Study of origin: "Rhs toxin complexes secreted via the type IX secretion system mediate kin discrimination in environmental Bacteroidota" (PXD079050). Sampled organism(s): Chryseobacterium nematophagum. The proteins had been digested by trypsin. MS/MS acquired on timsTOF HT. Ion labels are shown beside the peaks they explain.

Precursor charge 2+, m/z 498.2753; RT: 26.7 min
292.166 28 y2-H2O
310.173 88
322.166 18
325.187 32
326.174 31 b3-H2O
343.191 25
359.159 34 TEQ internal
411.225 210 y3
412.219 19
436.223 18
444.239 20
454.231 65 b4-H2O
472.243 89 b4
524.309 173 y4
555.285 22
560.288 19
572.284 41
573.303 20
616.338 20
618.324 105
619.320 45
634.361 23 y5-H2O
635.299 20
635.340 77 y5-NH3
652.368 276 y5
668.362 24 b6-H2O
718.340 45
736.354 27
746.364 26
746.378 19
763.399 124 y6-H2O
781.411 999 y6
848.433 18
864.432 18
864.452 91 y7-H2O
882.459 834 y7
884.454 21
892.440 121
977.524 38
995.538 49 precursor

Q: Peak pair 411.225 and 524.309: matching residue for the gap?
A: The spacing of 113.084 matches leucine or isoleucine (L/I), whose residue mass is 113.084.

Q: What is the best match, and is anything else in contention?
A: LTEQITYK
Assignment confidence: 99%
Competing matches: -

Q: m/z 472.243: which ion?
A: That peak, m/z 472.243, is b4: the first 4 residues (LTEQ), charge 1+.

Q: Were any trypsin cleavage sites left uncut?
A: It has none.

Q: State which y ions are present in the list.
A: y3, y4, y5, y6 and y7.